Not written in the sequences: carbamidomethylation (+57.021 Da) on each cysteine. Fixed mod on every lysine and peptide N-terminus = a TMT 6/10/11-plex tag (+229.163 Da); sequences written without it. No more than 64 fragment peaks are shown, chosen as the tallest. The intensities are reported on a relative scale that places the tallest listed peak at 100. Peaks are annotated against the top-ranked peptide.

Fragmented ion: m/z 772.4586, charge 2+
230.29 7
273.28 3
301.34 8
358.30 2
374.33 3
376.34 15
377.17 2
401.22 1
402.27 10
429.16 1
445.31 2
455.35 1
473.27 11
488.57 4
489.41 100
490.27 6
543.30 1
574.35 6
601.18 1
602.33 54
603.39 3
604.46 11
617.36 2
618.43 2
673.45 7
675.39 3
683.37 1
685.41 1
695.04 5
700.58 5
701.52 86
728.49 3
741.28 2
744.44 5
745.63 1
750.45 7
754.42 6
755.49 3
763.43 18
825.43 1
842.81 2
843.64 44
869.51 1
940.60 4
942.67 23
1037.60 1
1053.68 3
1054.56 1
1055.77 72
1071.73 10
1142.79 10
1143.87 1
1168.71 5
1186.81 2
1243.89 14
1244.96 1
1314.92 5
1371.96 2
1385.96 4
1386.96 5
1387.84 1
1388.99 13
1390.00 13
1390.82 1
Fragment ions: a1 (273.28), b1 (301.34), y1-18 (358.30), a2 (374.33), y1 (376.34), y1+i (377.17), b2 (402.27), a3 (445.31), b3-18 (455.35), b3 (473.27), y2 (489.41), y2+i (490.27), a4 (574.35), b4 (602.33), b4+i (603.39), y3 (604.46), a5 (673.45), y4 (675.39), b5 (701.52), a6 (744.44), parent-18^2 (763.43), y6 (843.64), b8 (940.60), y7 (942.67), b9-18 (1037.60), y8-18 (1053.68), y8-18+i (1054.56), b9 (1055.77), y8 (1071.73), y9 (1142.79), y9+i (1143.87), b10 (1168.71), y10 (1243.89), y10+i (1244.96)
Proposed peptide: ATAEVAPADLK - firm, 99%
Formula: C63[13C]8H120N14[15N]2O21; Calculated monoisotopic mass: 1542.9023 Da; Matched intensity: 84%; Backbone bonds with an ion: 9 of 10; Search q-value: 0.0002; Protein's organism: Paratrimastix pyriformis; Precursor neutral mass: 1542.903 Da

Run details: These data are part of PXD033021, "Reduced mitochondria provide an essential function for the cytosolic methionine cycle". organism=Paratrimastix pyriformis. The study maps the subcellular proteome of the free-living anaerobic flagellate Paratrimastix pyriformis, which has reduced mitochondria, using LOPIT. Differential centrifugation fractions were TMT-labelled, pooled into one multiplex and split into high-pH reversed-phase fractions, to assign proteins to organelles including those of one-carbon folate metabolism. Sample details: material: cells; tmt channels: differential centrifugation subcellular fractions (LOPIT). Protease: trypsin. The spectra come from Orbitrap Fusion, and fragmentation was by CID. Fragment masses are of low resolution, good to about 0.5 m/z.